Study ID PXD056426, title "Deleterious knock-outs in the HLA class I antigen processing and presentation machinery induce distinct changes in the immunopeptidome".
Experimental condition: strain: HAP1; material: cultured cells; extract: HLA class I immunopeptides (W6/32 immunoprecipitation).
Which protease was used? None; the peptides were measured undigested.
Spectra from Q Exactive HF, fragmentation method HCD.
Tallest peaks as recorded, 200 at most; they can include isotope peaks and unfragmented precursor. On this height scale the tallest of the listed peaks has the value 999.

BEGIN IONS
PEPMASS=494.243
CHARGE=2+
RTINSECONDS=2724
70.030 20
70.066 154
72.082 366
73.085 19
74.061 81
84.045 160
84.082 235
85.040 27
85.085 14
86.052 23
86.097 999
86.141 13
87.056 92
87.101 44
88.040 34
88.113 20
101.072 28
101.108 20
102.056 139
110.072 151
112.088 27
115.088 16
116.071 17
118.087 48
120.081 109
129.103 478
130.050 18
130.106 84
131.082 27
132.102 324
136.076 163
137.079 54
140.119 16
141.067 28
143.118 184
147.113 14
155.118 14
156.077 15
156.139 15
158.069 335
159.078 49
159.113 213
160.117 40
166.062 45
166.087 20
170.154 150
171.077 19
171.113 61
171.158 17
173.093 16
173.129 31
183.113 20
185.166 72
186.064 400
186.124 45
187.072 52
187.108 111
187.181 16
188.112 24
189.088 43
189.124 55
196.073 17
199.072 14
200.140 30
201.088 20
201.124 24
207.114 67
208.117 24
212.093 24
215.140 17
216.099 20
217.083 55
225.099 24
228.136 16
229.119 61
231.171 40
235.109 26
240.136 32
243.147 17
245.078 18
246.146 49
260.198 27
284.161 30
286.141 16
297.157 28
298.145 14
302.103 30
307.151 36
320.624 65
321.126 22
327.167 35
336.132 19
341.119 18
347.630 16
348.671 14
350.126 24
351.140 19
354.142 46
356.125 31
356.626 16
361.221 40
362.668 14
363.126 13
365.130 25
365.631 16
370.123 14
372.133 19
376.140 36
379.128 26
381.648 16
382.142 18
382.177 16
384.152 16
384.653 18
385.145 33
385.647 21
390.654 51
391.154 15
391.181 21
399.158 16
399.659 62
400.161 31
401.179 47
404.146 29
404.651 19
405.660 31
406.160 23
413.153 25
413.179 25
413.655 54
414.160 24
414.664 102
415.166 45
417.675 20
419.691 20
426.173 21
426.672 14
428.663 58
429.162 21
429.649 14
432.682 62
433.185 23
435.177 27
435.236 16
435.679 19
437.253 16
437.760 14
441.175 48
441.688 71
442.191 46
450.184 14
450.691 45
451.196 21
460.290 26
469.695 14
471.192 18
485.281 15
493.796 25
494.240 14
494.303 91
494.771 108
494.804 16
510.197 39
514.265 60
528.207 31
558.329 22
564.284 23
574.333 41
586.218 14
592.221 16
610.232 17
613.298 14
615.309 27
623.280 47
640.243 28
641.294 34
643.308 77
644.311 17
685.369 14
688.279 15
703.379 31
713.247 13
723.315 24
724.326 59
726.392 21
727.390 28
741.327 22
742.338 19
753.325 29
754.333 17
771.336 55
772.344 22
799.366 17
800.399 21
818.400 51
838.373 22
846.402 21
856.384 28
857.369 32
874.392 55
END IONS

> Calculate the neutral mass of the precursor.
986.471 Da [(m/z − 1.00728) × 2].

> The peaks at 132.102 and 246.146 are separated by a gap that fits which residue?
A residue mass of 114.043, that of asparagine (N), matches the observed gap of 114.044.

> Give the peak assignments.
132.10 y1 | 246.15 y2 | 217.08 b2 | 354.14 b3 | 441.18 b4 | 528.21 b5 | 641.29 b6 | 856.38 b8 | 228.14 y2-H2O | 229.12 y2-NH3 | 199.07 b2-H2O | 336.13 b3-H2O | 510.20 b5-H2O | 623.28 b6-H2O | 724.33 b7-H2O | 362.67 b7-H2O++ | 838.37 b8-H2O | 419.69 b8-H2O++ | 189.09 a2 | 413.18 a4 | 613.30 a6 | 494.24 precursor++ | 74.06 immonium T | 84.05 immonium E-H2O | 86.10 immonium L/I | 87.06 immonium N | 102.06 immonium E | 110.07 immonium H | 87.10 immonium L/I M+1

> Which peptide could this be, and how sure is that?
SEHSSLTNL, probability 99%

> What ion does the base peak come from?
The peak at m/z 86.097 belongs to immonium L/I, i.e. the immonium ion of leucine or isoleucine.

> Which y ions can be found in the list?
y1 and y2.